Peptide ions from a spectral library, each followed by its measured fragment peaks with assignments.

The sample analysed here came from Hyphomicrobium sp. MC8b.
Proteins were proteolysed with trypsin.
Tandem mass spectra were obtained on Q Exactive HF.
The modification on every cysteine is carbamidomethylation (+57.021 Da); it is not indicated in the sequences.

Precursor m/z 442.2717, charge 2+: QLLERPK
70.0657=18 imm. P
72.0813=14
83.0609=13
84.0447=15 imm. E-H2O
84.0812=19 imm. K-NH3
86.0970=100 imm. L/I
101.0712=12 a1
102.0554=3 imm. E
110.0717=20
112.0869=9 imm. R-NH3
113.0711=2
115.0866=3
116.0712=2
120.0811=23
121.4415=2
129.0664=11
129.1021=15 y1-H2O
130.0860=8 y1-NH3
132.0771=2
136.0756=17
141.0659=12
147.1126=7 y1
157.1082=3
169.1332=2
175.1194=8
196.1445=77
196.1648=3
197.1285=47
214.1550=27 a2
224.1389=23 b2-H2O
225.1227=6 b2-NH3
226.1193=2
226.1536=6 y2-H2O
229.8066=2
242.1494=3 b2
243.1339=3 LE internal
244.1653=14 y2
254.1589=2 RP internal
269.1241=13
272.1712=3
286.1497=8 ER internal
321.6993=7 y5^2+
369.2186=19 b6^2+
371.2390=2
383.2423=7 y3-NH3
399.2329=18 LER internal
400.2688=17 y3
401.2138=9
433.2683=19 parent-H2O^2+
433.7629=9
511.2990=11 y4-H2O
512.2884=7
514.2994=19
529.3091=40 y4
623.3498=2 b5-NH3
624.3722=2
625.3676=9 y5-NH3
642.3929=60 y5
755.4719=3 y6
Probability correct: 99%

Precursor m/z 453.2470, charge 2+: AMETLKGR
70.0657=38
72.0813=6
84.0813=53 imm. K-NH3
86.0968=40 imm. L/I
87.0791=6
104.0530=13 imm. M
110.0718=18
112.0868=7 imm. R-NH3
127.0866=100
129.1024=74
175.0898=58 a2
175.1187=47 y1
187.1455=6
203.0845=11 b2
213.0865=8
232.1406=12 y2
343.2073=9 y3-NH3
360.2327=21 y3
387.1973=51
441.1160=9
473.3232=12 y4
574.3647=38 y5
703.4058=31 y6
Probability correct: 99%

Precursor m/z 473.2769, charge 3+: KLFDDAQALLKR
101.0713=16 imm. Q
102.0555=10
110.0717=18
115.0871=26
120.0810=59 imm. F
129.0659=12
129.1022=100
130.0864=5
136.0754=17
143.0810=36
147.1131=12
155.0822=4
155.1174=4
158.0925=4 y1-NH3
159.0769=4
159.0913=4
169.1332=5
171.1129=5
173.0913=5
173.1279=4
175.1188=65 y1
187.1439=4
191.0848=5
197.1287=17
197.1647=10
199.1812=14
200.1397=3 y3-NH3^2+
215.1381=19
217.0978=3
231.0603=3 DD internal
233.1647=12
242.1858=10 b2
244.0931=3
263.1032=5 FD internal
270.1457=6
272.1717=9
286.1876=11 y2-NH3
303.2135=19 y2
305.1380=3
355.7390=3
356.2273=4 y6-NH3^2+
371.2337=3
378.1290=14 FDD internal
416.2989=28 y3
485.2684=4
503.2817=10
529.3833=30 y4
600.4182=46 y5
602.2802=3 b5-NH3
619.3055=15 b5
631.3743=5
690.3410=9 b6
707.3758=5
711.4505=12 y6-NH3
728.4710=10 y6
744.4623=9
778.4582=9
799.5140=5 y7
879.5052=10
914.5452=9 y8
916.5638=3
976.5534=3
1029.5658=11 y9
1031.6104=4
Probability correct: 99%